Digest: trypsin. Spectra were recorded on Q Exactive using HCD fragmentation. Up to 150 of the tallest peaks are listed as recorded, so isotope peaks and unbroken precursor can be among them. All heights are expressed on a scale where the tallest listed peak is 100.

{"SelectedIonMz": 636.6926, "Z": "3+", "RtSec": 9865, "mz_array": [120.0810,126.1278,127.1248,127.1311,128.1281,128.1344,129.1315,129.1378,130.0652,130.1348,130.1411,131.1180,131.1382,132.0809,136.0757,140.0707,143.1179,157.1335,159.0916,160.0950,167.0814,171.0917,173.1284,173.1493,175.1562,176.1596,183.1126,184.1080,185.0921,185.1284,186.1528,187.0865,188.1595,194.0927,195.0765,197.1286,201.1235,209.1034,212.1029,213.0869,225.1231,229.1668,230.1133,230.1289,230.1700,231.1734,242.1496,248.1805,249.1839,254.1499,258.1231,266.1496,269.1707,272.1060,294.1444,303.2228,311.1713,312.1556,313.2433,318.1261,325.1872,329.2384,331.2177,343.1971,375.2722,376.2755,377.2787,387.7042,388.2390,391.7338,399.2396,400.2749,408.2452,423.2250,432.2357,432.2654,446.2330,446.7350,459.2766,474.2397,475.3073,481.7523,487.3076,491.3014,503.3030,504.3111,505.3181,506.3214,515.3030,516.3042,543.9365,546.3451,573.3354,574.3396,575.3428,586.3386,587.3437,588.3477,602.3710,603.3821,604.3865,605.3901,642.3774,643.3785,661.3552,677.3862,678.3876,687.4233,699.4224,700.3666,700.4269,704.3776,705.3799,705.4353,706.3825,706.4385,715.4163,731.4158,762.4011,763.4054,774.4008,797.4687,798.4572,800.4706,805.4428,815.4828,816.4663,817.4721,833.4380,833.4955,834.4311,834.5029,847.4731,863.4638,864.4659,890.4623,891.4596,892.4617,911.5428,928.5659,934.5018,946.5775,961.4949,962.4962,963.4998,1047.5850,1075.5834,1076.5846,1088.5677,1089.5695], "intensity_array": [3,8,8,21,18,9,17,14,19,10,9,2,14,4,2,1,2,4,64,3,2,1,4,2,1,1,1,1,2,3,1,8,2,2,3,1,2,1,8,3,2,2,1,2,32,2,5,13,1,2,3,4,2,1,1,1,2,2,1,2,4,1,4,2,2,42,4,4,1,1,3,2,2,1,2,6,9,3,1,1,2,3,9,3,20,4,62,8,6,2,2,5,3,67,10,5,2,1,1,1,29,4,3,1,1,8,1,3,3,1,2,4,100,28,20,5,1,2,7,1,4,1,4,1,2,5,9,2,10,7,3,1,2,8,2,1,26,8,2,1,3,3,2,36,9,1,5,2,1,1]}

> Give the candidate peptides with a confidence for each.
[TMT6plex]-TTAAMWALQTVEK[TMT6plex] [near certain, 99%]

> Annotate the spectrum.
376.28 is y1 | 505.32 is y2 | 604.39 is y3 | 705.44 is y4 | 833.50 is y5 | 946.58 is y6 | 331.22 is b1 | 432.27 is b2 | 503.30 is b3 | 574.34 is b4 | 705.38 is b5 | 891.46 is b6 | 962.50 is b7 | 1075.58 is b8 | 487.31 is y2-H2O | 687.42 is y4-H2O | 815.48 is y5-H2O | 816.47 is y5-NH3 | 408.25 is y5-H2O++ | 928.57 is y6-H2O | 303.22 is a1 | 475.31 is a3 | 546.35 is a4 | 677.39 is a5 | 863.46 is a6 | 934.50 is a7 | 1047.59 is a8 | 157.13 is AL-CO internal | 173.13 is TV-CO internal | 183.11 is TV-H2O internal | 185.13 is AL internal | 201.12 is TV internal | 212.10 is QT-H2O internal | 230.11 is QT internal | 230.13 is WA-CO internal | 242.15 is LQ internal | 258.12 is WA internal | 318.13 is MW internal | 325.19 is LQT-H2O internal | 343.20 is LQT internal | 159.09 is imm W | 230.17 is intact tag | 126.13 is reporter | 127.12 is reporter | 127.13 is reporter | 128.13 is reporter | 128.13 is reporter | 129.13 is reporter | 129.14 is reporter | 130.13 is reporter | 130.14 is reporter | 131.14 is reporter | 160.10 is imm W iso1 | 231.17 is intact tag iso1 | 377.28 is y1 iso1 | 504.31 is b3 iso1 | 506.32 is y2 iso1 | 575.34 is b4 iso1 | 605.39 is y3 iso1 | 678.39 is a5 iso1 | 706.38 is b5 iso1 | 706.44 is y4 iso1 | 817.47 is y5-NH3 iso1 | 834.50 is y5 iso1 | 864.47 is a6 iso1 | 892.46 is b6 iso1 | 963.50 is b7 iso1 | 1076.58 is b8 iso1

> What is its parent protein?
Transmembrane protein 205 (TMEM205, Q6UW68), residues 110 to 122.

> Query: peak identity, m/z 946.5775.
m/z 946.5775 is due to y6, that is, the last 6 residues (LQTVEK), charge 1+.

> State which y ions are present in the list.
y1, y2, y3, y4, y5 and y6.

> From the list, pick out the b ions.
b1, b2, b3, b4, b5, b6, b7 and b8.